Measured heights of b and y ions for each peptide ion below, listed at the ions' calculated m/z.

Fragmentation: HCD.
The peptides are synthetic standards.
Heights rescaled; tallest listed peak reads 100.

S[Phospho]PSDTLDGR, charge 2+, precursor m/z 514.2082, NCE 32
175.1190 23 y1
232.1404 100 y2
265.0584 13 b2
347.1674 31 y3
352.0904 2 b3
430.7090 31 y8(2+)
460.2514 36 y4
561.2991 70 y5
676.3260 72 y6
763.3581 44 y7
860.4108 12 y8

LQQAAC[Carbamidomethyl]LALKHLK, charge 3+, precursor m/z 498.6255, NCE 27
147.1128 5 y1
242.1499 37 b2
260.1969 4 y2
370.2085 5 b3
397.2558 7 y3
491.7970 6 y8(2+)
525.3508 5 y4
527.3155 15 y9(2+)
562.8340 37 y10(2+)
626.8633 100 y11(2+)
638.4348 7 y5
672.3134 1 b6
674.3819 3 b12(2+)
690.8926 16 y12(2+)
709.4719 8 y6
822.5560 6 y7
982.5866 4 y8
1053.6238 5 y9
1124.6609 2 y10

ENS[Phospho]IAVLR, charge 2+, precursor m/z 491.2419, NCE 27
175.1190 11 y1
244.0928 5 b2
288.2030 33 y2
387.2714 35 y3
411.0912 2 b3
426.7206 2 y7(2+)
458.3085 100 y4
571.3926 10 y5
738.3910 7 y6

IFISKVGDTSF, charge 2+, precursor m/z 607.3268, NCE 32
166.0863 29 y1
253.1183 17 y2
261.1598 73 b2
354.1660 1 y3
374.2438 3 b3
461.2758 3 b4
526.2144 2 y5
625.2828 13 y6
688.4392 5 b6
745.4607 2 b7
753.3777 19 y7
840.4098 70 y8
860.4876 2 b8
953.4938 100 y9
961.5353 3 b9
1048.5674 3 b10
1100.5623 28 y10

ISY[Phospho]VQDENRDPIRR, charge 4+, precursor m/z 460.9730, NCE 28
175.1190 7 y1
201.1234 3 b2
271.1821 100 y4(2+)
309.5141 2 y7(3+)
352.5284 2 y8(3+)
433.5569 4 y10(3+)
444.1530 3 b3
463.7676 4 y7(2+)
466.5797 12 y11(3+)
528.2889 9 y8(2+)
541.3569 4 y4
543.2214 1 b4
547.5895 18 y12(3+)
576.6002 99 y13(3+)
585.8024 7 y9(2+)
649.8316 8 y10(2+)
650.7639 2 b10(2+)
699.3658 7 y11(2+)
820.8807 2 y12(2+)

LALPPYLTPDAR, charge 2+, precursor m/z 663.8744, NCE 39
175.1190 11 y1
185.1284 28 b2
246.1561 100 y2
298.2125 1 b3
361.1830 2 y3
458.2358 17 y4
466.7455 12 y8(2+)
515.2719 23 y9(2+)
559.2834 20 y5
672.3675 33 y6
835.4308 33 y7
932.4836 59 y8
1029.5364 30 y9

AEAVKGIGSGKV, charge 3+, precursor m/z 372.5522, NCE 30
118.0863 21 y1
195.6210 6 y4(2+)
201.0870 100 b2
246.1812 21 y2
272.1241 13 b3
303.2027 23 y3
373.2320 62 y8(2+)
390.2347 13 y4
422.7662 17 y9(2+)
447.2562 62 y5
458.2847 40 y10(2+)
522.8060 15 y11(2+)
556.3090 6 b6
560.3402 17 y6
617.3617 94 y7
745.4567 62 y8
844.5251 4 y9

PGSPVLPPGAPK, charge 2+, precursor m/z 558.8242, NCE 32
147.1128 2 y1
155.0815 19 b2
242.1135 25 b3
244.1656 14 y2
283.6685 1 y6(2+)
339.1663 3 b4
372.2242 1 y4
438.2347 4 b5
438.2711 11 y9(2+)
469.2769 8 y5
551.3188 8 b6
566.3297 100 y6
679.4138 29 y7
778.4822 9 y8
873.4828 4 b10
875.5349 25 y9
962.5670 4 y10
1019.5884 11 y11

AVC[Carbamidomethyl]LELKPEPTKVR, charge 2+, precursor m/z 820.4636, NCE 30
171.1128 3 b2
175.1190 8 y1
331.1435 28 b3
444.2275 10 b4
477.7902 3 y8(2+)
534.3322 2 y9(2+)
573.2701 22 b5
598.8535 2 y10(2+)
600.3828 17 y5
655.3956 5 y11(2+)
686.3542 9 b6
729.4254 2 y6
735.4109 18 y12(2+)
784.9451 2 y13(2+)
826.4781 100 y7
954.5731 28 y8
1040.5444 2 b9
1067.6571 19 y9
1196.6997 12 y10
1309.7838 5 y11
1465.8083 1 b13
1469.8145 3 y12

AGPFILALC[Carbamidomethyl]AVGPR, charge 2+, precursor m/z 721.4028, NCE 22
226.1186 3 b3
272.1717 19 y2
329.1932 57 y3
373.1870 14 b4
428.2616 11 y4
486.2711 60 b5
499.2987 14 y5
599.3552 50 b6
657.3735 36 y12(2+)
659.3293 54 y6
670.3923 38 b7
685.8843 3 y13(2+)
772.4134 54 y7
783.4763 32 b8
843.4506 82 y8
943.5070 11 b9
956.5346 100 y9
1014.5441 10 b10
1069.6187 19 y10
1113.6125 38 b11
1170.6340 12 b12
1216.6871 4 y11